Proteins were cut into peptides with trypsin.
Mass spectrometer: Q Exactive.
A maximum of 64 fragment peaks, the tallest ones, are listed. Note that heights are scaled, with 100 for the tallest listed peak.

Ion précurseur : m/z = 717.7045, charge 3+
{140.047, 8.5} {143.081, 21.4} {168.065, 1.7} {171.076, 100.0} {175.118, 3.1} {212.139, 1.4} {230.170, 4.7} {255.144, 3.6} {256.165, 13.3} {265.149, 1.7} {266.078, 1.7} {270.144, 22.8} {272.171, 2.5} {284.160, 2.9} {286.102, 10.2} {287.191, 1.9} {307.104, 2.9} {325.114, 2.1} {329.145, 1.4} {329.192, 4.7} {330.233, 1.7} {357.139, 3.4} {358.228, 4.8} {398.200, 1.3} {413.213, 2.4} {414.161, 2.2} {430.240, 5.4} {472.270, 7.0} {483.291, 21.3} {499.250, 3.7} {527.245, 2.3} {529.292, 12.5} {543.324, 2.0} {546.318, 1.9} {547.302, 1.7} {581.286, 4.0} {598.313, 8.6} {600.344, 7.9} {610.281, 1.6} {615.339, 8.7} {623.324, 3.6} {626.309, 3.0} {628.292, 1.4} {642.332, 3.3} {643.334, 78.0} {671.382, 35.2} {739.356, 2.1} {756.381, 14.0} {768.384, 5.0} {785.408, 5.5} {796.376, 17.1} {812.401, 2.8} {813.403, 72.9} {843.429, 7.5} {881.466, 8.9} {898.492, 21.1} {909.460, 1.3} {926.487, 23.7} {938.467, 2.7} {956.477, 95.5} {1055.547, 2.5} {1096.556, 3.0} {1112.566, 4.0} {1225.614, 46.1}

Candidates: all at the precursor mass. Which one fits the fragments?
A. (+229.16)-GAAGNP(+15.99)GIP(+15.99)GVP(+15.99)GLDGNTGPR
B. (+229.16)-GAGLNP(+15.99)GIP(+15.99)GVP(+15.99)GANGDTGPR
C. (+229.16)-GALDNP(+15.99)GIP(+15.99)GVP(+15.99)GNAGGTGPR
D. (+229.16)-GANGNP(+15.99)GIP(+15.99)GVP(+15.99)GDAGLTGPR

D, peptide (+229.16)-GANGNP(+15.99)GIP(+15.99)GVP(+15.99)GDAGLTGPR. A count of matched b and y ions gives 6 for A, 7 for B, 6 for C and 21 for D.

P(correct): 90%
Annotated peaks: 175.118 [y1], 272.171 [y2], 329.192 [y3], 430.240 [y4], 543.324 [y5], 600.344 [y6], 671.382 [y7], 843.429 [y9], 956.477 [y10], 1055.547 [y11], 1112.566 [y12], 1225.614 [y13], 287.191 [b1], 358.228 [b2], 472.270 [b3], 529.292 [b4], 643.334 [b5], 756.381 [b6], 813.403 [b7], 926.487 [b8], 1096.556 [b10], 255.144 [y2-NH3], 413.213 [y4-NH3], 938.467 [y10-H2O], 626.309 [b5-NH3], 739.356 [b6-NH3], 796.376 [b7-NH3], 909.460 [b8-NH3], 330.233 [a2], 615.339 [a5], 785.408 [a7], 898.492 [a8], 143.081 [internal P(+15.99)G-CO], 171.076 [internal P(+15.99)G], 270.144 [internal P(+15.99)GV], 284.160 [internal P(+15.99)GI], 286.102 [internal P(+15.99)GD], 357.139 [internal P(+15.99)GDA], 398.200 [internal NP(+15.99)GI], 414.161 [internal P(+15.99)GDAG], 527.245 [internal P(+15.99)GDAGL], 230.170 [tag ion]